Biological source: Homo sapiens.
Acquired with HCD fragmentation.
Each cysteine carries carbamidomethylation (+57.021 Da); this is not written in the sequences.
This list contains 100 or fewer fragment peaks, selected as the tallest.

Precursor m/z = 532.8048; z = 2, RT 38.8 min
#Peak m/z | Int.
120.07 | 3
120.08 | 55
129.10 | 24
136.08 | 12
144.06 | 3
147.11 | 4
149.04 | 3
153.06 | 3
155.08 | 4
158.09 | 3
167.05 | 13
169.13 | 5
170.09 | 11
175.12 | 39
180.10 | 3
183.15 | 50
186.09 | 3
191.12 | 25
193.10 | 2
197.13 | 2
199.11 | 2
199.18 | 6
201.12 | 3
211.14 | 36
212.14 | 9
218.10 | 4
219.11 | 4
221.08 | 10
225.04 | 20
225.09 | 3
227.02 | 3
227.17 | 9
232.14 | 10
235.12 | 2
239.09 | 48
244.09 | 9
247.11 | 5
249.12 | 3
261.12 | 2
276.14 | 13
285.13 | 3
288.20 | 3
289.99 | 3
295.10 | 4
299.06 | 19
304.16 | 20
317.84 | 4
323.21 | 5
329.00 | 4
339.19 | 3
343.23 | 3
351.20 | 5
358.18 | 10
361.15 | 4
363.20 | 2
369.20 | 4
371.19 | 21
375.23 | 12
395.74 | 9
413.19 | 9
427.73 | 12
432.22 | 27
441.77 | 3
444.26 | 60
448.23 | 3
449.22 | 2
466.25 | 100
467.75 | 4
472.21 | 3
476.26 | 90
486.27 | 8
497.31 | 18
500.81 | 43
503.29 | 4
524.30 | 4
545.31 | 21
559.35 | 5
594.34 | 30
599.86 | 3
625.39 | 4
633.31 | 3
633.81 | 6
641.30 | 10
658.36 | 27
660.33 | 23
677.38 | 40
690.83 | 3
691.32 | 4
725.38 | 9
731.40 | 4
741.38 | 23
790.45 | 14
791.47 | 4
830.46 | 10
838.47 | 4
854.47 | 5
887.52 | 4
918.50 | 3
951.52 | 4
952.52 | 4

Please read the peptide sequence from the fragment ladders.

The precursor, m/z 532.8048 with charge state 2+, has neutral mass 1063.595 Da.

y series, C-terminal end first, starting from the mass of water plus a proton (19.018):
y1 175.12: +156.10 = R
y2 232.14: +57.02 = G
y3 369.20: +137.06 = H
y4 466.25: +97.05 = P
y5 594.34: +128.09 = K
y6 741.38: +147.04 = M(+15.99)
y7 854.47: +113.09 = L/I
y8 951.52: +97.05 = P
Remainder from the last y ion to MH+: 113.08 = L/I

The peptide matched here is LPIM(+15.99)KPHGR; its mass is calculated as 1063.596 Da. These steps cannot tell L from I.

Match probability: 99%
Fragment assignments: 158.09 (y1-17), 175.12 (y1), 183.15 (a2), 211.14 (b2), 232.14 (y2), 339.19 (y6-64^2+), 358.18 (int PIM(+15.99)), 369.20 (y3), 371.19 (y6^2+), 395.74 (y7-64^2+), 427.73 (y7^2+), 444.26 (y8-64^2+), 449.22 (y4-17), 466.25 (y4), 467.75 (y8-17^2+), 476.26 (y8^2+), 486.27 (int PIM(+15.99)K), 500.81 (p-64^2+), 524.30 (p-17^2+), 594.34 (y5), 677.38 (y6-64), 741.38 (y6), 854.47 (y7), 887.52 (y8-64), 951.52 (y8), 952.52 (y8 M+1)